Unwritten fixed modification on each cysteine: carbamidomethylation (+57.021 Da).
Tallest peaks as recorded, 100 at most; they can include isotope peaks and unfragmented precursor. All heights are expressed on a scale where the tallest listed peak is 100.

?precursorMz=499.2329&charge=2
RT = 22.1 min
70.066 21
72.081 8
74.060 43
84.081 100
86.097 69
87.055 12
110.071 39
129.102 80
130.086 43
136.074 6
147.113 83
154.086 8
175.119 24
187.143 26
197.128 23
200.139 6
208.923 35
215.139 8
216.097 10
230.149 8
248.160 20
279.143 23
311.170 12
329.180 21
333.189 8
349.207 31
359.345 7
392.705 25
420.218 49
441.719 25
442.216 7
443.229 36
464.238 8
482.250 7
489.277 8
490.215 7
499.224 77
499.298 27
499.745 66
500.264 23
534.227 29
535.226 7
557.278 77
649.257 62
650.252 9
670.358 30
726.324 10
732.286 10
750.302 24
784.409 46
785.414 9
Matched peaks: 147.113 y1 +K | 248.160 y2 +T | 349.207 y3 +T | 464.238 y4 +D | 726.324 y6 +FD | 441.719 y7^2 +R | 534.227 b4 | 649.257 b5 +D | 750.302 b6 +T | 129.102 y1-H2O | 130.086 y1-NH3 | 230.149 y2-H2O | 732.286 b6-H2O | 74.060 imm(T) | 84.081 imm(K-NH3) | 442.216 y7^2 M+1 | 535.226 b4 M+1
Top hit: DRFDDTTK - 0.99
Modified residues: none; Calculated mass: 996.4512 Da; Explained intensity: 41%; Cleavages seen: 6 of 7; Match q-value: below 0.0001; Protein match: succinate dehydrogenase (RAM_04335, A0A9R0U690); Taxon: Amycolatopsis mediterranei; Measured neutral mass: 996.451 Da
Looks chimeric with: LTNLHSASR, 2+, precursor 499.77. Ions: 175.119 y1 | 215.139 b2 | 329.180 b3 | 333.189 y3 | 420.218 y4 | 557.278 y5 | 670.358 y6 | 784.409 y7

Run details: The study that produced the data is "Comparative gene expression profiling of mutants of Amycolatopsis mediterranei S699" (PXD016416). The sample was sourced from Amycolatopsis mediterranei S699. Conditions of this sample: material: cells. The protease here was trypsin. Instrument = Q Exactive.